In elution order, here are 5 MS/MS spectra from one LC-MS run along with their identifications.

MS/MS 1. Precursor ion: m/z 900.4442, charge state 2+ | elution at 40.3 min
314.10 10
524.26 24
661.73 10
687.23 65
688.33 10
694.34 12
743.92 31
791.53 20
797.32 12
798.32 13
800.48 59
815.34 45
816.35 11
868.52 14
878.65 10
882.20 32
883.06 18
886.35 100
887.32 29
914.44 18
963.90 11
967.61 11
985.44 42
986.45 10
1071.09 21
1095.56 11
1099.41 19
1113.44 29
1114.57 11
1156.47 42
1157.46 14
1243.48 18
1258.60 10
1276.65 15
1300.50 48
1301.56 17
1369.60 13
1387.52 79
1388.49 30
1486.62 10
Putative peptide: TVLVSGSGNVAQYTM(ox)EK
P(correct): 99%
PTMs: oxidation on M15
Assignments: 886.35: y7 | 1387.52: y13 | 687.23: y5 | 800.48: y15^2+ | 1300.50: y12 | 815.34: y6 or b9 | 1156.47: y10 | 985.44: y8 | 743.92: y14^2+ | 1388.49: y13 M+1 | 887.32: y7 M+1 | 1113.44: b12 | 524.26: y4 | 791.53: y15-H2O^2+ | 1099.41: y9 | 914.44: b10 | 1243.48: y11 | 1301.56: y12 M+1 | 1276.65: b13 | 1157.46: y10 M+1 | 1369.60: y13-H2O | 798.32: b9-NH3 | 797.32: b9-H2O or y6-H2O | 694.34: y13^2+ | 1095.56: b12-H2O | 1114.57: b12 M+1 | 688.33: y5 M+1 | 314.10: b3 | 1486.62: y14 | 1258.60: b13-H2O | 986.45: y8 M+1

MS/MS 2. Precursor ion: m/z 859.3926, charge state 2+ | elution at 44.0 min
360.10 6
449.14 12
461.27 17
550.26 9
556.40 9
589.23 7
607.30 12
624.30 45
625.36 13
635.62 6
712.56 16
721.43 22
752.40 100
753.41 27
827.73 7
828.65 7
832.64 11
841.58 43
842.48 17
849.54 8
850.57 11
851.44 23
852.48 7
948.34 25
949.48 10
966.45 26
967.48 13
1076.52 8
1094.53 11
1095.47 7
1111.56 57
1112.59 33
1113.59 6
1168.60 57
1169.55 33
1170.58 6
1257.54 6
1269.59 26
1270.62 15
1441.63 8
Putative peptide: FEGDTGPYVQYTNAR
P(correct): 99%
PTMs: none
Assignments: 752.40: y6 | 1168.60: y10 | 1111.56: y9 | 624.30: y5 | 1112.59: y9 M+1 | 1169.55: y10 M+1 | 753.41: y6 M+1 | 966.45: b9 | 1269.59: y11 | 948.34: b9-H2O | 851.44: y7 | 721.43: y13^2+ | 461.27: y4 | 712.56: y13-H2O^2+ | 1270.62: y11 M+1 | 625.36: y5 M+1 | 967.48: b9 M+1 | 607.30: b6 | 449.14: b4 | 1094.53: b10 | 850.57: prec-H2O^2+ | 949.48: b9-H2O M+1 | 556.40: y9^2+ | 550.26: b5 | 1441.63: y13 | 1076.52: b10-H2O | 852.48: y7 M+1 | 589.23: b6-H2O | 1095.47: b10 M+1 | 360.10: y3 | 635.62: y11^2+ | 1257.54: b11

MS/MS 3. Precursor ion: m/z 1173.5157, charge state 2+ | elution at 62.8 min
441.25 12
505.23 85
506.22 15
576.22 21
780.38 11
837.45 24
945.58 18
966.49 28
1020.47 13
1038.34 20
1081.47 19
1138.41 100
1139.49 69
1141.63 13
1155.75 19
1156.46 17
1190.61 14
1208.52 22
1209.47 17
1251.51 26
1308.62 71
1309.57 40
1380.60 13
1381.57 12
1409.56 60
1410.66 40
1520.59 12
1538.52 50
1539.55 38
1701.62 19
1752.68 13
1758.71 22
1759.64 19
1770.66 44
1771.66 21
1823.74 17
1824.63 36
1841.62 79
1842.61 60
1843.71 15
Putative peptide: VLEDMGYETGLGDEGGFAPNM(ox)K
P(correct): 99%
PTMs: oxidation on M21
Assignments: 1138.41: y11 | 505.23: y4 | 1841.62: b18 | 1308.62: y13 | 1139.49: y11 M+1 | 1409.56: y14 | 1842.61: b18 M+1 | 1538.52: y15 | 1770.66: b17 | 1410.66: y14 M+1 | 1309.57: y13 M+1 | 1539.55: y15 M+1 | 966.49: y9 | 1251.51: y12 | 837.45: y8 | 1208.52: b11 | 1758.71: y17 | 576.22: y5 | 1771.66: b17 M+1 | 1038.34: b9 | 1701.62: y16 | 1759.64: y17 M+1 | 1081.47: y10 | 945.58: y18^2+ | 1209.47: b11 M+1 | 1823.74: b18-H2O | 506.22: y4 M+1 | 1190.61: b11-H2O | 1752.68: b17-H2O | 1380.60: b13 | 1020.47: b9-H2O | 1381.57: b13 M+1 | 1520.59: y15-H2O | 780.38: y7

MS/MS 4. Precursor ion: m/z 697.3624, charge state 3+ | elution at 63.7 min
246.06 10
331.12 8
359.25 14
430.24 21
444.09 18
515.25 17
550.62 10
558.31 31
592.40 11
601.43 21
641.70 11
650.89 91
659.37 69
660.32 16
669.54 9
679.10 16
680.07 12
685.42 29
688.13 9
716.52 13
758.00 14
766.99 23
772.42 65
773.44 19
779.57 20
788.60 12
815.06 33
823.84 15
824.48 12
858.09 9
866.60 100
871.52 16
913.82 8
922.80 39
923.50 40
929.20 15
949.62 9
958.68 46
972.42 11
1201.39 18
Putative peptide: TNDIAGDGTTTATVLTQAIAR
P(correct): 99%
PTMs: none
Assignments: 866.60: b18^2+ | 650.89: b14-H2O^2+ | 659.37: y6 | 772.42: y7 | 958.68: b20^2+ | 922.80: b19^2+ | 815.06: y17-H2O^2+ | 558.31: y5 | 766.99: b16^2+ | 601.43: b13-H2O^2+ | 430.24: y4 | 779.57: y16-H2O^2+ | 773.44: y7 M+1 | 444.09: b4 | 515.25: b5 | 871.52: y8 | 660.32: y6 M+1 | 823.84: y17^2+ | 929.20: y19-H2O^2+ | 359.25: y3 | 758.00: b16-H2O^2+ | 716.52: b15^2+ | 788.60: y16^2+ | 972.42: y9 | 246.06: y2 | 949.62: b20-H2O^2+ | 331.12: b3

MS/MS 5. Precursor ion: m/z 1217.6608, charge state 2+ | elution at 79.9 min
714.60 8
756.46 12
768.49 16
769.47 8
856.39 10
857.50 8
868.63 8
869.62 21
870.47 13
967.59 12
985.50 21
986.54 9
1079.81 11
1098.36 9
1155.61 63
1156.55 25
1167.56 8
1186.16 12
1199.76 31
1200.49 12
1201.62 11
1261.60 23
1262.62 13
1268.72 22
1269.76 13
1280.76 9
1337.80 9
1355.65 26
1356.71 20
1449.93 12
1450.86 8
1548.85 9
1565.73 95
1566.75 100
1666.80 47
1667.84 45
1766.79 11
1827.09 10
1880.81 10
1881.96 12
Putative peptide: DIVLLDVTPLSLGIETM(ox)GGVFTK
P(correct): 90%
PTMs: oxidation on M17
Assignments: 1566.75: y15 M+1 | 1565.73: y15 | 1155.61: y11 | 1666.80: y16 | 1667.84: y16 M+1 | 1355.65: y13 | 1156.55: y11 M+1 | 1268.72: y12 | 869.62: b8 | 985.50: y9 | 1356.71: y13 M+1 | 768.49: b7 | 870.47: b8 M+1 | 1269.76: y12 M+1 | 1449.93: b14 | 967.59: y9-H2O | 1881.96: y18 M+1 | 1079.81: b10 | 856.39: y8 | 1880.81: y18 | 1827.09: b17 | 1098.36: y10 | 986.54: y9 M+1 | 1548.85: y15-NH3 | 1337.80: y13-H2O | 1450.86: b14 M+1 | 769.47: b7 M+1

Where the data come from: The enzyme used for digestion was trypsin. MS/MS on LTQ Orbitrap Velos, fragmentation by CID. Fragment tolerance: 0.5 m/z.